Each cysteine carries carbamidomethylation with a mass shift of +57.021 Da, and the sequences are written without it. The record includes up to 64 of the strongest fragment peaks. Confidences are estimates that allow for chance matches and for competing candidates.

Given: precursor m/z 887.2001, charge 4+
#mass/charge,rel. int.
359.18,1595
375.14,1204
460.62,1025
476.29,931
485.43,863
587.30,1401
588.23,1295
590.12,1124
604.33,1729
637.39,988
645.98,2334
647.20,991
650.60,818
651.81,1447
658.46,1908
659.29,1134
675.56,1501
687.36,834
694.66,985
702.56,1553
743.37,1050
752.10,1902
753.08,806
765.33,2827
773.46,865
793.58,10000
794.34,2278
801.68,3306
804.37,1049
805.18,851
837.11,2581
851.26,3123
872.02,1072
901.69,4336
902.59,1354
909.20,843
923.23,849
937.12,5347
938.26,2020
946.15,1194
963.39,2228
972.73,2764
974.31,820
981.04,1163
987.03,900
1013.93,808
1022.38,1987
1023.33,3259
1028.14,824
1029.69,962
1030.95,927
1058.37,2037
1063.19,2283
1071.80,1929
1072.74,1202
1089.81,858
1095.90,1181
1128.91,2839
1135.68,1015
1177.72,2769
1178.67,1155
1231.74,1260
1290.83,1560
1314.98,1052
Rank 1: NM[Oxidation]ITGAAQMDGAILVVAATDGPMPQTHEHVLLAR as its M+1 isotope (fair, 70%); else NM[Oxidation]ITGAAQMDGAILVVAATDGPMPQ[Deamidated]THEHVLLAR (speculative, 5%)
Neutral mass: 3544.771 Da (M+1 peak)
What each peak is, taking the likeliest candidate: 359.18 is y3, 375.14 is b3, 476.29 is b4, 587.30 is b6-NH3, 604.33 is b6, 793.58 is y14 2+, 801.68 is b16 2+, 837.11 is b17 2+, 851.26 is y15 2+, 901.69 is y16 2+, 923.23 is b19 2+, 937.12 is y17 2+, 972.73 is y18 2+, 1022.38 is y19 2+, 1071.80 is y20 2+, 1177.72 is b12, 1178.67 is b12 isotope

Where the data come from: Species: Cutibacterium granulosum DSM 20700. The proteins were cleaved with trypsin. The mass spectrometer used was Orbitrap Fusion Lumos, with CID as the fragmentation method. MS2 resolution: low (0.5 m/z tolerance).